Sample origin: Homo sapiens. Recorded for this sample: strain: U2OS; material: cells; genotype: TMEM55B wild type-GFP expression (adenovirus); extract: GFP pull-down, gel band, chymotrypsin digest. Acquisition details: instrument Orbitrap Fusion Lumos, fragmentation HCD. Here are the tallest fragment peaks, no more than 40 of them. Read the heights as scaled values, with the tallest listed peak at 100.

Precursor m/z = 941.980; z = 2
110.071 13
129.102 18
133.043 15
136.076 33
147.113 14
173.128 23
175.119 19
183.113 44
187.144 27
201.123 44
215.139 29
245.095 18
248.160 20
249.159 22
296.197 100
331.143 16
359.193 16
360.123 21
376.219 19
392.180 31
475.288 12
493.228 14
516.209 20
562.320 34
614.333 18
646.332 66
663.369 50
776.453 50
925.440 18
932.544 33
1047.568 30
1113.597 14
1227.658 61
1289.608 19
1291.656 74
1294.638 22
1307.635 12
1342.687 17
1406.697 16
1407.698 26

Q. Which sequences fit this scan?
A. VTLYDPM(ox)N(deam)GVLTSVQTK (near certain)

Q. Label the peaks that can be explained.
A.
ion	m/z
b3-H2O	296.20
y12	1291.66
y12^2+	646.33
y12-CH4SO	1227.66
y7	776.45
y6	663.37
b2	201.12
b2-H2O	183.11
y5	562.32
y9	932.54
immonium Y	136.08
int. LYD	392.18
y10	1047.57
int. TL	215.14
int. TL-CO	187.14
y13 iso1	1407.70
a2	173.13
int. DPM(ox)	360.12
int. PM(ox)N(deam)GV	516.21
y2	248.16
y3	376.22
int. PM(ox)	245.10
y12-CH4SO^2+	614.33
y1-H2O	129.10
y13-CH4SO	1342.69
y13	1406.70
y3-NH3	359.19
y1	147.11
int. TLYD	493.23
y4	475.29

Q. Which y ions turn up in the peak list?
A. y1, y2, y3, y4, y5, y6, y7, y9, y10, y12 and y13.

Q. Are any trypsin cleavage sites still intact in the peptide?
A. The peptide contains none.

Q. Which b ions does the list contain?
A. b2.